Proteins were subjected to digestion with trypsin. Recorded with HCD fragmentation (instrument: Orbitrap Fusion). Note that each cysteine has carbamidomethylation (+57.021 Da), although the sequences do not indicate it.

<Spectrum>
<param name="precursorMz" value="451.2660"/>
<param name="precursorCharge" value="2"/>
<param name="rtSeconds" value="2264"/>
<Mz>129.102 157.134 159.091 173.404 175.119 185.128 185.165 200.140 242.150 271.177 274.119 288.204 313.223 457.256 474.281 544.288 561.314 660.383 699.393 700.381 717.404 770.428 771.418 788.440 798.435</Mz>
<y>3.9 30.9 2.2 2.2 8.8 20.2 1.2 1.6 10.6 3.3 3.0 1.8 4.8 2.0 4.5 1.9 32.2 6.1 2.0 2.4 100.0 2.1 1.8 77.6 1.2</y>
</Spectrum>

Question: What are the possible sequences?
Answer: IAGVSWLR
Assignment confidence: very strong, 99%

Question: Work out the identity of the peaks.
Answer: a2 (157.134); imm. W (159.091); y1 (175.119); b2 (185.128); b3 (242.150); y2-NH3 (271.177); SW internal (274.119); y2 (288.204); y3-NH3 (457.256); y3 (474.281); y4-NH3 (544.288); y4 (561.314); y5 (660.383); y6-H2O (699.393); y6-NH3 (700.381); y6 (717.404); y7-H2O (770.428); y7-NH3 (771.418); y7 (788.440)

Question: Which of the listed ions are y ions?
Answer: y1, y2, y3, y4, y5, y6 and y7.

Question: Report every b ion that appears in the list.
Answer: b2 and b3.

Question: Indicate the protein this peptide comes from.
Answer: DUF3054 domain-containing protein (FEAC_00270, A0A0D8FXN7), residues 118 to 125.

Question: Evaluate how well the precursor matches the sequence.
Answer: Taking 451.2663 as the calculated m/z, the error equals -0.8 ppm.